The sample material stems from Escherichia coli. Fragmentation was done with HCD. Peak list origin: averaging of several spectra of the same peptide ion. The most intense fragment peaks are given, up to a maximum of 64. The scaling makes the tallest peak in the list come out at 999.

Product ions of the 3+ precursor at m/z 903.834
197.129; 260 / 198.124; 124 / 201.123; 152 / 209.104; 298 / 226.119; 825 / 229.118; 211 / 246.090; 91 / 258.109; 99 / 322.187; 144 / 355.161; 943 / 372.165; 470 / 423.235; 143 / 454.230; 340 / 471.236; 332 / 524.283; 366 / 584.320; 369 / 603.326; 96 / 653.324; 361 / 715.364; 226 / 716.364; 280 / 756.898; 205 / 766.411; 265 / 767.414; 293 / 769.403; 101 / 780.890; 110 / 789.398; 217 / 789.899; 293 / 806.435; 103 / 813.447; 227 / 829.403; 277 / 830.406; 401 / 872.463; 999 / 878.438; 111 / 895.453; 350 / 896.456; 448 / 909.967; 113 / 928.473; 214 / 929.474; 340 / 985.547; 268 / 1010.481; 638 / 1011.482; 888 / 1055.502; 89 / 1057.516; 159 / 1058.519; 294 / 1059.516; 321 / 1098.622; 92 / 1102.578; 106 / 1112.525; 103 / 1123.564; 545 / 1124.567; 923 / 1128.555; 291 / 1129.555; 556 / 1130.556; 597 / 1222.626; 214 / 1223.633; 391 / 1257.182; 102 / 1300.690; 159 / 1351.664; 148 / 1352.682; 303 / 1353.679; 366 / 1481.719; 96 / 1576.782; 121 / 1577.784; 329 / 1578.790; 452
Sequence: VPPLLSDDKALFLSDILPTAWQAAK (probable, 90%)
Calculated monoisotopic mass: 2708.4789 Da
Bonds covered: 6 of 24
From protein: Uncharacterized zinc-type alcohol dehydrogenase-like protein YbdR (ybdR, P77316)
Position in protein: 156-180
Species: Escherichia coli
Residues whose order the peaks leave open: V1-P2, P3-L13, S14-D15, P18-A20, W21-K25
Assignments:
603.326: y5
872.463: y8
985.547: y9
1098.622: y10
1300.690: y12
1257.182: y23^2
197.129: b2
806.435: b15^2
201.123: y2-NH3